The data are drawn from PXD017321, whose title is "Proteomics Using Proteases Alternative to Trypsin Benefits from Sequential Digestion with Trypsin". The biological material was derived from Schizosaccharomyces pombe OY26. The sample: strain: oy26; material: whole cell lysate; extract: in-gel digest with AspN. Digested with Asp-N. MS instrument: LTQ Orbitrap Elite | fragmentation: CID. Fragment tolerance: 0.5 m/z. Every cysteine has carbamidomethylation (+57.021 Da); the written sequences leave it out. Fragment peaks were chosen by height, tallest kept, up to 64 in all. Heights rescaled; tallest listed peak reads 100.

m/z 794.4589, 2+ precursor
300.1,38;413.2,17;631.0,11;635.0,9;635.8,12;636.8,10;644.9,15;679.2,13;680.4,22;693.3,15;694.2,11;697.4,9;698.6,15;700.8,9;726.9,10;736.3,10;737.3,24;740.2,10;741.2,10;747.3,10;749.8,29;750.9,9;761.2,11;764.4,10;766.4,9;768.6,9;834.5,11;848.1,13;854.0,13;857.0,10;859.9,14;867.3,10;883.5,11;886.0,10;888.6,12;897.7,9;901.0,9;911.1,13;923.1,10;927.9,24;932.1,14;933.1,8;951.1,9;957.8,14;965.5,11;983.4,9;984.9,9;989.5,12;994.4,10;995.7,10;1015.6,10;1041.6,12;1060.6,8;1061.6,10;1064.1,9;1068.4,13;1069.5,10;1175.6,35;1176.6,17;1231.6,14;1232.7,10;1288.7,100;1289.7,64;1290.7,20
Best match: DIKYAERISVLPLA 99%
Modified residues: none; Matched intensity: 34%; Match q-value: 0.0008; Source protein: Cell division cycle protein 48 (cdc48, Q9P3A7); Position in protein: 127-140; Protein's organism: Schizosaccharomyces pombe; Observed mass: 1586.903 Da
Matched peaks:
300.1,38 = y3;413.2,17 = y4;631.0,11 = none;635.0,9 = none;635.8,12 = none;636.8,10 = none;644.9,15 = none;679.2,13 = none;680.4,22 = y12^2;693.3,15 = none;694.2,11 = none;697.4,9 = none;698.6,15 = none;700.8,9 = none;726.9,10 = none;736.3,10 = none;737.3,24 = none;740.2,10 = none;741.2,10 = none;747.3,10 = none;749.8,29 = none;750.9,9 = none;761.2,11 = none;764.4,10 = none;766.4,9 = none;768.6,9 = none;834.5,11 = none;848.1,13 = none;854.0,13 = none;857.0,10 = none;859.9,14 = none;867.3,10 = none;883.5,11 = none;886.0,10 = none;888.6,12 = none;897.7,9 = none;901.0,9 = none;911.1,13 = none;923.1,10 = none;927.9,24 = none;932.1,14 = none;933.1,8 = none;951.1,9 = none;957.8,14 = none;965.5,11 = none;983.4,9 = none;984.9,9 = none;989.5,12 = b8;994.4,10 = none;995.7,10 = none;1015.6,10 = none;1041.6,12 = none;1060.6,8 = none;1061.6,10 = none;1064.1,9 = none;1068.4,13 = none;1069.5,10 = none;1175.6,35 = b10;1176.6,17 = b10 M+1;1231.6,14 = y11;1232.7,10 = y11 M+1;1288.7,100 = b11;1289.7,64 = b11 M+1;1290.7,20 = none